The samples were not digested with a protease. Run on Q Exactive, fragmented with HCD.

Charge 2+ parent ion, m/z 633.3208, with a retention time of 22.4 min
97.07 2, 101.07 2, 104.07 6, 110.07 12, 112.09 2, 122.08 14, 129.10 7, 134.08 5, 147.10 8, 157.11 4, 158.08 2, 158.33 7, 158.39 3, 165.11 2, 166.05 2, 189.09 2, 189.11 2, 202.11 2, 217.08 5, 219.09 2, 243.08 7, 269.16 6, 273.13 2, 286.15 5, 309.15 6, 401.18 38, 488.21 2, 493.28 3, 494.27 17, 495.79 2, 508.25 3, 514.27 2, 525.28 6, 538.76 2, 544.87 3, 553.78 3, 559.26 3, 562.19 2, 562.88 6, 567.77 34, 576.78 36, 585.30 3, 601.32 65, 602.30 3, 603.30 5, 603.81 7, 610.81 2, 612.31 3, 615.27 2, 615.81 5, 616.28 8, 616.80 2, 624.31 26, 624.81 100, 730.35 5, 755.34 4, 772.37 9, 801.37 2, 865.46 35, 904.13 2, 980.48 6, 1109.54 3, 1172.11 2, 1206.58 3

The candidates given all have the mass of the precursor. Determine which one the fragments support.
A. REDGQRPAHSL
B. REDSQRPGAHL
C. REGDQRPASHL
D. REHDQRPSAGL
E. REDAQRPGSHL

B
Count the b and y ions that match: 6 for A, 10 for B, 5 for C, 4 for D and 7 for E.

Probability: 99%
Identified fragments:
  101.07 imm Q
  110.07 imm H
  112.09 imm R-NH3
  269.16 y2+
  286.15 b2+
  401.18 b3+
  488.21 b4+
  494.27 y5+
  559.26 b10-NH3++
  567.77 b10++
  624.31 parent-H2O++
  624.81 parent-NH3++
  755.34 b6-NH3+
  772.37 b6+
  865.46 y8+
  980.48 y9+
  1109.54 y10+